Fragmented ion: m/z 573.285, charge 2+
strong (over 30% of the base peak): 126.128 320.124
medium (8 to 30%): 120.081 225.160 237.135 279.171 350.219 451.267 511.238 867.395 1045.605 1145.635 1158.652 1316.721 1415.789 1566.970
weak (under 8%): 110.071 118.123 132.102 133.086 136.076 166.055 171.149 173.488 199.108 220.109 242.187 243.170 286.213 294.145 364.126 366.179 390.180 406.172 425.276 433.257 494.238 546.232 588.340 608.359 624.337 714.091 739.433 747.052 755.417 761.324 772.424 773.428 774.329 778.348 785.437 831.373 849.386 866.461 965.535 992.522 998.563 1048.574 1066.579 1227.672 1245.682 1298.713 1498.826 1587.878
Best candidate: QHDLSQSAFL
ID confidence: fairly high, 90%
PTMs: none; Formula: C50H76N14O17; Calculated monoisotopic mass: 1144.5513 Da; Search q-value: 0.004; Measured neutral mass: 1144.555 Da; Residues the ladder does not order: Q1-L4, S5-A8
Marked peaks: 120.081 Imm-F | 279.171 y2 | 867.395 b8 | 849.386 b8-H2O | 778.348 b7-H2O | 132.102 y1 | 110.071 Imm-H | 364.126 b3-NH3 | 494.238 b4

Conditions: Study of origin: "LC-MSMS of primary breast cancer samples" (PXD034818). This sample is of Homo sapiens origin. Sample conditions: material: primary breast tumour tissue; clinical group: breast cancer; treatment: none (no chemotherapy before resection); extract: MHC class I-associated peptides. No protease digestion was performed before the peptides were measured. Measurements were performed with Orbitrap Fusion as the instrument.